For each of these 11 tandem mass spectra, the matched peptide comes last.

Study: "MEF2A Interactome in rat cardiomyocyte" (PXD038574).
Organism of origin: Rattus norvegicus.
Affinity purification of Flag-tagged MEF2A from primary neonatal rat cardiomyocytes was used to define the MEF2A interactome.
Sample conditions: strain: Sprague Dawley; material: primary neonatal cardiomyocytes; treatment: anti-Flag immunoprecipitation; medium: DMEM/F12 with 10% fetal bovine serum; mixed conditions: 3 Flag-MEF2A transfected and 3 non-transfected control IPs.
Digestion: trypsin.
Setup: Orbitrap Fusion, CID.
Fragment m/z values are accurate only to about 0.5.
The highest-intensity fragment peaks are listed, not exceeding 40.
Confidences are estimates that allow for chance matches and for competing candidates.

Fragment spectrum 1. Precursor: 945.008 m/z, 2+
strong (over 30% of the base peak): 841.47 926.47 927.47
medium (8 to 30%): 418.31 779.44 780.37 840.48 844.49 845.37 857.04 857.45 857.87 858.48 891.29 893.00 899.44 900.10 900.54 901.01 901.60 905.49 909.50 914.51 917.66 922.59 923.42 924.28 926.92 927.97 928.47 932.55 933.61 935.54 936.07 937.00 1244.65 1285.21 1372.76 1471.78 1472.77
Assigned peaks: 1244.65 y10, 1372.76 y11, 1471.78 y12, 418.31 b1, 936.07 prec-H2O++, 1472.77 y12 isotope
Candidate: (+304.21)-IVQLEEQIEQEAR
Assignment confidence: 0.90
Chemical formula: C74[13C]7H137N22[15N]O28
Intensity explained: 11%
Stretches of unproven order: L4-R13

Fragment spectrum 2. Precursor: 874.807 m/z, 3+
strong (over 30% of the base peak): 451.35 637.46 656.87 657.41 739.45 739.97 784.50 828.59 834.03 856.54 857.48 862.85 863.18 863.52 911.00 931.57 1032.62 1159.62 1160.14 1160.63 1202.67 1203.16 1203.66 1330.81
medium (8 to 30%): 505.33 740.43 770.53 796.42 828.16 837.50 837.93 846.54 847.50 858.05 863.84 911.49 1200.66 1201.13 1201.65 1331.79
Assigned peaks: 451.35 y1, 637.46 y3, 784.50 y4, 931.57 y5, 1032.62 y6, 505.33 b2, 1330.81 b10, 739.45 b11++, 796.42 b12++, 846.54 b13++, 837.50 b13-H2O++, 911.00 b14-H2O++, 1331.79 b10 isotope
Candidate: (+304.21)-EAPGPINFTVFLTM(+15.99)FGEK(+304.21)
Assignment confidence: 0.90
Chemical formula: C108[13C]14H188N26[15N]2O33S
Intensity explained: 30%
Stretches of unproven order: E1-A2, P3-V10, G16-E17

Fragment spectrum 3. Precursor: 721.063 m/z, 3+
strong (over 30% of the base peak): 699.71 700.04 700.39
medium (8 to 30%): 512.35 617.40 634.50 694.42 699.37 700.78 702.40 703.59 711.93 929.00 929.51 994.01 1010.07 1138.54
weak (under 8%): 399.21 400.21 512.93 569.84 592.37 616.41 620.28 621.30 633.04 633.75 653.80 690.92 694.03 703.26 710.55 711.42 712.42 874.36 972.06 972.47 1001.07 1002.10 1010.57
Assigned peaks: 1138.54 y9, 569.84 y9++, 633.75 y10++, 634.50 b6++, 690.92 b7++, 994.01 b12++, 512.35 b4++ or y8-H2O++
Candidate: (+304.21)-K(+304.21)TGQPM(+15.99)INLYTDR
Assignment confidence: 0.90
Chemical formula: C80[13C]14H157N25[15N]2O28S
Intensity explained: 13%
Stretches of unproven order: K1-G3, P5-M6, N8-D12

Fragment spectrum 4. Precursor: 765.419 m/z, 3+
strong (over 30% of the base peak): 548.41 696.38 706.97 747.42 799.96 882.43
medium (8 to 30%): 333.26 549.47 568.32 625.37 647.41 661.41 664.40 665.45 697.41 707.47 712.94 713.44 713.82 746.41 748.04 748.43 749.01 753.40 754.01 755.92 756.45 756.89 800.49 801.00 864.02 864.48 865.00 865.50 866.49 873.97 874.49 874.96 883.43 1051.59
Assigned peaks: 548.41 y2, 647.41 y3, 706.97 y10++, 799.96 y12++, 864.02 y14++, 568.32 b7, 625.37 b8, 696.38 b9, 753.40 b10, 882.43 b11, 873.97 b19++, 549.47 y2 isotope, 697.41 b9 isotope, 883.43 b11 isotope
Candidate: (+42.01)-AAAVAAAGAGEPLSPEELVPK(+304.21)
Assignment confidence: 0.90
Chemical formula: C95[13C]7H168N25[15N]O33
Intensity explained: 47%
Stretches of unproven order: A1-A7, P12-L18, P20-K21

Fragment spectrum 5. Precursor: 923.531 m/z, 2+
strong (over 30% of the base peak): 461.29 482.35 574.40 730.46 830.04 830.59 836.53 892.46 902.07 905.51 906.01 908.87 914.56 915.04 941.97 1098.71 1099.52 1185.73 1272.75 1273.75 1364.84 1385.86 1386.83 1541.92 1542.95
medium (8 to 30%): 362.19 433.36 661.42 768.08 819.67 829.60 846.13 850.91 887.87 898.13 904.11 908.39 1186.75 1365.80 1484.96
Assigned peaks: 482.35 y4, 730.46 y6, 1098.71 y10, 1185.73 y11, 1272.75 y12, 1385.86 y13, 1484.96 y14, 362.19 b1, 461.29 b2, 574.40 b3, 661.42 b4, 1364.84 b11, 433.36 a2, 1099.52 y10 isotope, 1186.75 y11 isotope, 1273.75 y12 isotope, 1365.80 b11 isotope, 1386.83 y13 isotope
Candidate: (+304.21)-GVLSSPSLAFTPPIR
Assignment confidence: 0.99
Chemical formula: C78[13C]7H140N21[15N]O23
Intensity explained: 52%
Stretches of unproven order: P6-A9, F10-T11, P12-R15

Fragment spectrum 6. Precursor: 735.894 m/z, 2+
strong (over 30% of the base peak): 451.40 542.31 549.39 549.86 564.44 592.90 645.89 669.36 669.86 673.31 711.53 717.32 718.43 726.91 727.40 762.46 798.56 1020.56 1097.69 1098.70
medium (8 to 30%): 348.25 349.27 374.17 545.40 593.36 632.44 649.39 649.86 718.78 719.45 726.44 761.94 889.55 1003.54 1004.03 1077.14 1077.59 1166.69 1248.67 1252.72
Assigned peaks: 451.40 y1, 564.44 y2, 711.53 y3, 798.56 y4, 1097.69 y7, 549.39 y7++, 592.90 y8++, 649.39 y9++, 374.17 b3, 542.31 b5, 673.31 b6, 1020.56 b9, 1166.69 y8-H2O, 889.55 b8-H2O, 726.91 prec-H2O++, 1098.70 y7 isotope
Candidate: (+42.01)-MLSPAMSFLK(+304.21)
Assignment confidence: 0.99
Chemical formula: C60[13C]7H111N14[15N]O17S2
Intensity explained: 51%
Stretches of unproven order: P4-A5

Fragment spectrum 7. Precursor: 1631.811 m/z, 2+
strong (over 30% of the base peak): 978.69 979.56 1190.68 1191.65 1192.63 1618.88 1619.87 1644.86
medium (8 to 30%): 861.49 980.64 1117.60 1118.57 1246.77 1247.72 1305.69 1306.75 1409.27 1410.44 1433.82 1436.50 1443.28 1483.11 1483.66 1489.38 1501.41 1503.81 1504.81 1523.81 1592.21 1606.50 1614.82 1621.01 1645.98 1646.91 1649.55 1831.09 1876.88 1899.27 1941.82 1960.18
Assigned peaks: 978.69 y6, 1190.68 y8, 1305.69 y9, 1644.86 y12, 1831.09 y14, 1117.60 b8, 1246.77 b9, 1503.81 b11, 1618.88 b12, 979.56 y6 isotope, 1247.72 b9 isotope, 1306.75 y9 isotope, 1645.98 y12 isotope
Candidate: (+304.21)-VWGNVGTVEWADPIEDPDPEVMAK(+304.21)
Assignment confidence: 0.90
Chemical formula: C133[13C]14H224N34[15N]2O45S
Intensity explained: 44%
Stretches of unproven order: V1-V8, P13-E15, P17-D18, P19-K24

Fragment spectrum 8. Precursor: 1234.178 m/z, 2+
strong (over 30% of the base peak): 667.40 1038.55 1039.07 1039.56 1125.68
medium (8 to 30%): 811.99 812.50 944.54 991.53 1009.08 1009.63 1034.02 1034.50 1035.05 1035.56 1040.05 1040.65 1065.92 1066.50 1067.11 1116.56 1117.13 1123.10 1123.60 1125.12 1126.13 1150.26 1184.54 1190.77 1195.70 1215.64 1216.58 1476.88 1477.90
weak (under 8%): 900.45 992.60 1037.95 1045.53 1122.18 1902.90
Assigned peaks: 944.54 y5, 1045.53 y6, 1215.64 y8, 1476.88 y11, 991.53 b7, 1195.70 b9, 1009.08 b17++, 992.60 b7 isotope, 1477.90 y11 isotope
Candidate: (+304.21)-NFGPTGIGFGGLTHQVEK(+304.21)
Assignment confidence: 0.90
Chemical formula: C98[13C]14H175N29[15N]2O31
Intensity explained: 15%
Stretches of unproven order: N1-I7, G8-F9, G11-L12, H14-E17

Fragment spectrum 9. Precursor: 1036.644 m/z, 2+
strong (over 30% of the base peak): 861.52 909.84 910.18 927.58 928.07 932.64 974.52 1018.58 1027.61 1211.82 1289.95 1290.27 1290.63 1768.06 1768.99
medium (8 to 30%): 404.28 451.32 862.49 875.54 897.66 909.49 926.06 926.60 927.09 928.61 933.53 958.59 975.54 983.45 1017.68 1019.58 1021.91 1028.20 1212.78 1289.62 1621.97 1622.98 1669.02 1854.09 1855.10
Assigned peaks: 451.32 y1, 1211.82 y5, 1669.02 y10, 404.28 b1, 861.52 b6, 1621.97 b10, 1027.61 prec-H2O++, 862.49 b6 isotope, 1212.78 y5 isotope, 1622.98 b10 isotope
Candidate: (+304.21)-VLSAADK(+304.21)TNIK(+304.21)
Assignment confidence: 0.90
Chemical formula: C71[13C]21H162N23[15N]3O26
Intensity explained: 25%
Stretches of unproven order: L2-D6, K7-I10

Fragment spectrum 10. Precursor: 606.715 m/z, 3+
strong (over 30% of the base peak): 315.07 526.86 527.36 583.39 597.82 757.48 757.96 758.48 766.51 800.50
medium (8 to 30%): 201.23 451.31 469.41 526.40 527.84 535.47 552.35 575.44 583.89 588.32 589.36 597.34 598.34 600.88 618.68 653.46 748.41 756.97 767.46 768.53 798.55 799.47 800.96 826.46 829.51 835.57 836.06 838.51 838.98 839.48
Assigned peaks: 451.31 y1, 552.35 y2, 653.46 y3, 766.51 y4, 469.41 b3++, 526.86 b4++, 583.39 b5++, 600.88 prec-H2O+++, 767.46 y4 isotope
Candidate: (+304.21)-SLK(+304.21)DITTK(+304.21)
Assignment confidence: 0.99
Chemical formula: C60[13C]21H144N19[15N]3O23
Intensity explained: 26%
Stretches of unproven order: S1-K3

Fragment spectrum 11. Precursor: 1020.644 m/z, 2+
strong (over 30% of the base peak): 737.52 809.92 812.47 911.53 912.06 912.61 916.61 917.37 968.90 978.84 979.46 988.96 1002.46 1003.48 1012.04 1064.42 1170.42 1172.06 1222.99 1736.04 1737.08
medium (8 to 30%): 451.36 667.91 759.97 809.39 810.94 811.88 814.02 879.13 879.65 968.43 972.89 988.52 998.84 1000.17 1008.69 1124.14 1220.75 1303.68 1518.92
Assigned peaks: 451.36 y1, 1303.68 y11, 737.52 b1, 979.46 b3, 667.91 b8++, 1518.92 b10, 759.97 b10++, 1012.04 prec-H2O++
Candidate: (+304.21)-K(+304.21)LEAAAAALAAK(+304.21)
Assignment confidence: 0.90
Chemical formula: C71[13C]21H162N23[15N]3O24
Intensity explained: 17%
Stretches of unproven order: L2-E3, L9-A10